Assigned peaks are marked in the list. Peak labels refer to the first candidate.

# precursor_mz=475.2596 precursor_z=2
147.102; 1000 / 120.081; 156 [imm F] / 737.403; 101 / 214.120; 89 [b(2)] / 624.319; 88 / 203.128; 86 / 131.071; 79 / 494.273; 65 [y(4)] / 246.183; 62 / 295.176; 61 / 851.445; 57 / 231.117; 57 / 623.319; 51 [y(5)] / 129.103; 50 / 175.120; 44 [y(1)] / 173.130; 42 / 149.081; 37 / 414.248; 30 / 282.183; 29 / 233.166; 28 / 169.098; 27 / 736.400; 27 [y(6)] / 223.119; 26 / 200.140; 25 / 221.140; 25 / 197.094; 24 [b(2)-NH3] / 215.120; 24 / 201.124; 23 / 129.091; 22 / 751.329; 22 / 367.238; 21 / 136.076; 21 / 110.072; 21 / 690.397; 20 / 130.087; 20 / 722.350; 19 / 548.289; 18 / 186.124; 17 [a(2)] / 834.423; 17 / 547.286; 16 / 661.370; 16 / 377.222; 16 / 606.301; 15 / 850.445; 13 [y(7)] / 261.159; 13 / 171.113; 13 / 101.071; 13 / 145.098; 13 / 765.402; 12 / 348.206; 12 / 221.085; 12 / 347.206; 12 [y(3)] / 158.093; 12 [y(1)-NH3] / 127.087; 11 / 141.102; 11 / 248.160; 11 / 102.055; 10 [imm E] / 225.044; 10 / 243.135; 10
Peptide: VNIEFATR [highly likely, 95%]
PTMs: none | Elemental formula: C42H68N12O13 | Monoisotopic mass: 948.5029 Da | Backbone bonds with an ion: 6 of 7 | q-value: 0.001 | Source protein: Non-selective voltage-gated ion channel 1 (POR1, P04840) | Protein's organism: Saccharomyces cerevisiae | Neutral mass: 948.505 Da | Peptide ends: one end was not made by the enzyme | Residues the ladder does not order: A6-T7

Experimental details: Sample from Saccharomyces cerevisiae. The sample: material: mitochondria; genotype: fmp40 deletion; method: Orbitrap Exploris 480, DDA positive mode. Protein cleavage by trypsin. Frag. method: HCD.